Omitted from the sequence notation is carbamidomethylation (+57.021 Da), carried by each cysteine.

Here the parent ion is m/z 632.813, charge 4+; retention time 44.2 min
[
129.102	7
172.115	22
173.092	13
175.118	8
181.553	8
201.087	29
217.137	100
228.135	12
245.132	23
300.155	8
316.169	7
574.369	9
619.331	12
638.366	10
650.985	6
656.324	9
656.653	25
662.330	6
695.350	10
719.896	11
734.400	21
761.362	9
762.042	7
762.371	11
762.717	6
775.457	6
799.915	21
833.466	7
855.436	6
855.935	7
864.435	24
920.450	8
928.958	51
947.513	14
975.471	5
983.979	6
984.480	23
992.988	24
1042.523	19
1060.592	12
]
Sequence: MIAEVQEECYSKLNVCSIAKR (prob. 99%)
Modifications: only the fixed ones | Bond coverage: 15 of 20 | From protein: Stanniocalcin-1 (STC1, P52823) | Taxon: Homo sapiens | Neutral mass: 2527.223 Da | Order taken from the database: M1-I2, S11-K12, S17-K20
Annotated peaks:
[
129.102	7 (unassigned)
172.115	22 (unassigned)
173.092	13 (internal AE-CO)
175.118	8 (y1)
181.553	8 (unassigned)
201.087	29 (internal AE)
217.137	100 (a2)
228.135	12 (internal VQ)
245.132	23 (b2)
300.155	8 (internal AEV)
316.169	7 (b3)
574.369	9 (y5)
619.331	12 (unassigned)
638.366	10 (y11++)
650.985	6 (unassigned)
656.324	9 (unassigned)
656.653	25 (unassigned)
662.330	6 (y16+++)
695.350	10 (y17+++)
719.896	11 (y12++)
734.400	21 (y6)
761.362	9 (unassigned)
762.042	7 (y19+++)
762.371	11 (y19+++ M+1)
762.717	6 (unassigned)
775.457	6 (unassigned)
799.915	21 (y13++)
833.466	7 (y7)
855.436	6 (y14-H2O++)
855.935	7 (y14-H2O++ M+1)
864.435	24 (y14++)
920.450	8 (y15-NH3++)
928.958	51 (y15++)
947.513	14 (y8)
975.471	5 (unassigned)
983.979	6 (y16-H2O++)
984.480	23 (y16-NH3++)
992.988	24 (y16++)
1042.523	19 (y17++)
1060.592	12 (y9)
]

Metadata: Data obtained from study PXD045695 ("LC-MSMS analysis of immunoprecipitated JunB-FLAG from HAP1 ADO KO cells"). Sampled organism(s): Homo sapiens. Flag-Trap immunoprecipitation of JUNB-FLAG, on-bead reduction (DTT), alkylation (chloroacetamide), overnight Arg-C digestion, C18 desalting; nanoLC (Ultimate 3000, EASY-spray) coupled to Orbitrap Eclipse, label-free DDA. The sample: strain: HAP1; material: cells; genotype: ADO knockout, transfected with JUNB-FLAG plasmid; health: chronic myelogenous leukemia derived cell line; treatment: non-targeting control siRNA; dose: 25 nM siRNA; medium: IMDM; extract: JUNB-FLAG immunoprecipitation (Flag-Trap), Arg-C digest. Spectra from Orbitrap Eclipse, fragmentation method HCD.